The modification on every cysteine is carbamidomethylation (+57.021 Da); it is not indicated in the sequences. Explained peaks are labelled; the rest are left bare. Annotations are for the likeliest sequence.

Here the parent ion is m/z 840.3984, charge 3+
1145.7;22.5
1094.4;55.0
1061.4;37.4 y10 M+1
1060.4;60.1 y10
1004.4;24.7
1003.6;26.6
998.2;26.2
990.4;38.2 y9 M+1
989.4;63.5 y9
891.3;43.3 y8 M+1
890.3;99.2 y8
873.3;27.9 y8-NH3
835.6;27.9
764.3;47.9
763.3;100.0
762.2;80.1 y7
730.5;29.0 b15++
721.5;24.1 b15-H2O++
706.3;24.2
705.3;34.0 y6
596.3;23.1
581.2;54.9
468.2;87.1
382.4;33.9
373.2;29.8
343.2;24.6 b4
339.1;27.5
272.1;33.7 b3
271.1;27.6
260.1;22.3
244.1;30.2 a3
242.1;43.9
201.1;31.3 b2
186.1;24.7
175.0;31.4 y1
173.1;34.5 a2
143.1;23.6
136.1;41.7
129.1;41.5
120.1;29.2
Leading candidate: TVAAATQTLCDAANAAVQGNASEER
Confidence: fairly high, 90%
Competing matches: nothing close
PTMs: only the fixed ones; Chemical formula: C100H167N33O41S; Theoretical neutral mass: 2518.1718 Da; Source protein: Talin (A0A913YQ65); Taxon: Exaiptasia diaphana; Order not shown by the fragments: T1-V2, A5-A15, N20-E24

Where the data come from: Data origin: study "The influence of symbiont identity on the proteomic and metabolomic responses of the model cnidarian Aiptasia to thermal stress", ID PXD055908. The sample originates from Exaiptasia diaphana. Experimental condition: material: host tissue fraction (symbionts removed). The proteins had been digested by trypsin. Note that the data were acquired on Orbitrap Fusion Lumos with HCD fragmentation. The fragment scans are low resolution (about ±0.5 m/z).